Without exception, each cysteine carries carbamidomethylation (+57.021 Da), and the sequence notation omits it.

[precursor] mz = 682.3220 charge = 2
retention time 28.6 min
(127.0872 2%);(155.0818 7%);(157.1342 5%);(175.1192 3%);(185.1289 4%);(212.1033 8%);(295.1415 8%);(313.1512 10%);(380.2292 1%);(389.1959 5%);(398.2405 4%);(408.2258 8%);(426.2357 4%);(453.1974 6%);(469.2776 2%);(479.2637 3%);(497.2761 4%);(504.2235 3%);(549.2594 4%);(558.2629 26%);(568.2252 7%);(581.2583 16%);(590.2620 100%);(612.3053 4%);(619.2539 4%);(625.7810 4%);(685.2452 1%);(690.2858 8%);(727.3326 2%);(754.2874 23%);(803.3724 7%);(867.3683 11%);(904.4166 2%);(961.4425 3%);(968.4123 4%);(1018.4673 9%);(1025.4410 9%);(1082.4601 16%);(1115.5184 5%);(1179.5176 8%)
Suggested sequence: LAPGGTLADDMM[Oxidation]R, 0.55; LAPGGTLADDM[Oxidation]MR, 0.45
Source protein: eIF5-mimic protein 2 (BZW1, Q7L1Q6); Location: 80-92; Species: Homo sapiens; Neutral mass: 1362.629 Da
Interpreted peaks under the best match:
(127.0872 2%) int PG-CO;(155.0818 7%) int PG;(157.1342 5%) a2;(175.1192 3%) y1;(185.1289 4%) b2;(212.1033 8%) int PGG;(295.1415 8%) ?;(313.1512 10%) int PGGT;(380.2292 1%) ?;(389.1959 5%) y3-CH4SO;(398.2405 4%) ?;(408.2258 8%) ?;(426.2357 4%) int PGGTL;(453.1974 6%) y3;(469.2776 2%) a6;(479.2637 3%) b6-H2O;(497.2761 4%) b6;(504.2235 3%) y9-H2O++;(549.2594 4%) ?;(558.2629 26%) y11-CH4SO++;(568.2252 7%) y4;(581.2583 16%) y11-H2O++;(590.2620 100%) y11++;(612.3053 4%) ?;(619.2539 4%) y5-CH4SO;(625.7810 4%) y12++;(685.2452 1%) ?;(690.2858 8%) y6-CH4SO;(727.3326 2%) ?;(754.2874 23%) y6;(803.3724 7%) y7-CH4SO;(867.3683 11%) y7;(904.4166 2%) y8-CH4SO;(961.4425 3%) y9-CH4SO;(968.4123 4%) y8;(1018.4673 9%) y10-CH4SO;(1025.4410 9%) y9;(1082.4601 16%) y10;(1115.5184 5%) y11-CH4SO;(1179.5176 8%) y11

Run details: The sample analysed here came from Homo sapiens. Fragmentation was done with HCD.